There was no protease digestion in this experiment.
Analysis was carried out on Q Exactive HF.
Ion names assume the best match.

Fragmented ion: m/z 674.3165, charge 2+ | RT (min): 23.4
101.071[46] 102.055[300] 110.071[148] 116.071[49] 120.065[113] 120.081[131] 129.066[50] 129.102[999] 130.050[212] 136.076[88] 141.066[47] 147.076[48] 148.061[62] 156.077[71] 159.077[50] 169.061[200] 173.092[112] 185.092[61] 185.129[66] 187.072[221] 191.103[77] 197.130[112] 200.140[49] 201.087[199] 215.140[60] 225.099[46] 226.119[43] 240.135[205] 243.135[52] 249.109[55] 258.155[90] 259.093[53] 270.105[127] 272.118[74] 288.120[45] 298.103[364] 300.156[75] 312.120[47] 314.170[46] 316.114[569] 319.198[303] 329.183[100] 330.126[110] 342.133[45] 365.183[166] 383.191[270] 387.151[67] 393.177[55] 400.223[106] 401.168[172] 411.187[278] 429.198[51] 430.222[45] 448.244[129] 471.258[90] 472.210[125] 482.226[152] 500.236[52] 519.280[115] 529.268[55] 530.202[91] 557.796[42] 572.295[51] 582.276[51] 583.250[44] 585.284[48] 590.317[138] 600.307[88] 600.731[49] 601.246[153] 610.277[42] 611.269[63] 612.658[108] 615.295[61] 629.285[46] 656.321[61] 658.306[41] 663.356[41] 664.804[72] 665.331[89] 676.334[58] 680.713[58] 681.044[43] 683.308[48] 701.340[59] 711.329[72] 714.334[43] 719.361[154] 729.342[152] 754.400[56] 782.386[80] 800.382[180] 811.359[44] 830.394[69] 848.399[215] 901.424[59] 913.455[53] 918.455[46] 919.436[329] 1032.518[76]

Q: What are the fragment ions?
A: y1 = 120.065 | y2 = 191.103 | y3 = 319.198 | y4 = 448.244 | y5 = 519.280 | y6 = 590.317 | y7 = 719.361 | y8 = 848.399 | y9 = 919.436 | y10 = 1032.518 | b2 = 187.072 | b3 = 316.114 | b4 = 429.198 | b5 = 500.236 | b6 = 629.285 | y2-H2O = 173.092 | y7-H2O = 701.340 | y8-H2O = 830.394 | y9-H2O = 901.424 | b2-H2O = 169.061 | b3-H2O = 298.103 | b4-H2O = 411.187 | b5-H2O = 482.226 | b6-H2O = 611.269 | b8-H2O = 811.359 | a1 = 102.055 | a2 = 159.077 | a3 = 288.120 | GEI internal = 300.156 | EIA internal = 314.170 | AEK internal = 329.183 | AAEK internal = 400.223 | AEEA internal = 401.168

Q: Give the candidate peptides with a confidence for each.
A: EGEIAEEAAEKAT - 99%

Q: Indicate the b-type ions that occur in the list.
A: b2, b3, b4, b5 and b6.

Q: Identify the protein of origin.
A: Caveolae-associated protein 2 (CAVIN2, O95810), residues 348 to 360.